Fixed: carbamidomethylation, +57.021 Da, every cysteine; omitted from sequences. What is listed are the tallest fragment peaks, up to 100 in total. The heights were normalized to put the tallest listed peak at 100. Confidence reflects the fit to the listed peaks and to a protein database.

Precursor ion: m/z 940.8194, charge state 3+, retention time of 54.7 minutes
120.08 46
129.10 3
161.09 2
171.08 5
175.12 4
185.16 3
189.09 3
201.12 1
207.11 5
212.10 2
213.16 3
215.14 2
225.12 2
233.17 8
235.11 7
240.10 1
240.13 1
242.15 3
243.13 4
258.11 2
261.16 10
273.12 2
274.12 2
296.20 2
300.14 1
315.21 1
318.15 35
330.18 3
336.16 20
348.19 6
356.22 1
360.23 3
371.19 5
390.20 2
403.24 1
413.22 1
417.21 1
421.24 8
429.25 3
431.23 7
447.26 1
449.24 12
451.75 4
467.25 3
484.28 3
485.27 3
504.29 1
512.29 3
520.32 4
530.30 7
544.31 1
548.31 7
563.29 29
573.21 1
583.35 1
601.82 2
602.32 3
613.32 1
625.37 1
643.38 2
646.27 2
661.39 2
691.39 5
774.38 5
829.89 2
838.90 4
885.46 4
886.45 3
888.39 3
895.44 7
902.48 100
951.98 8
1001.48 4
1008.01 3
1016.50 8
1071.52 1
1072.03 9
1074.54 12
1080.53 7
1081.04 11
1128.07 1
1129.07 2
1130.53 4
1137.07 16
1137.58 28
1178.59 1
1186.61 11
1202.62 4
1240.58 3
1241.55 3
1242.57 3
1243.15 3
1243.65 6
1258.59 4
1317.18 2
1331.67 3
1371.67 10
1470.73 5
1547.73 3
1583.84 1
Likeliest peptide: TSFLVLQEILESEEKGDPNKPSGFR
Confidence in the match: 0.99
Other candidates: none
Modified residues: none
Molecular formula: C125H198N32O42
Theoretical neutral mass: 2819.4341 Da
Precursor error: +0.8 ppm
Explained intensity: 84%
Protein match: PDZ and LIM domain protein 1 (PDLIM1, O00151)
Protein's organism: Homo sapiens
Order not shown by the fragments: T1-S2, S12-E13, G16-D17, P18-N19, P21-F24
Ions assigned:
ion	m/z
y1	175.12
y5	563.29
y6	691.39
y8	902.48
y8++	451.75
y10	1074.54
y11	1202.62
y11++	601.82
y12	1331.67
y14++	774.38
y15++	838.90
y16++	895.44
y17++	951.98
y18++	1016.50
y19++	1080.53
y20++	1137.07
y21++	1186.61
y22++	1243.15
b2	189.09
b3	336.16
b4	449.24
b5	548.31
b6	661.39
y8-NH3	885.46
y15-H2O++	829.89
y19-H2O++	1071.52
y20-H2O++	1128.07
b2-H2O	171.08
b3-H2O	318.15
b4-H2O	431.23
b5-H2O	530.30
b6-H2O	643.38
a2	161.09
a4	421.24
a5	520.32
internal-LV-CO	185.16
internal-SF-CO	207.11
internal-PN	212.10
internal-LV	213.16
internal-EI-CO	215.14
internal-EI-H2O	225.12
internal-FL-CO	233.17
internal-SF	235.11
internal-QE-H2O	240.10
internal-LQ	242.15
internal-EI	243.13
internal-QE	258.11
internal-FL	261.16
internal-SFL-H2O	330.18
internal-SFL	348.19
internal-EIL	356.22
internal-FLV	360.23
internal-LQE	371.19
internal-SFLV	447.26
internal-LQEI	484.28
imm. F	120.08
y11++ iso1	602.32
y19++ iso1	1081.04
y20++ iso1	1137.58
y22++ iso1	1243.65

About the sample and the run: The sample material stems from Homo sapiens. Method used for fragmentation: HCD.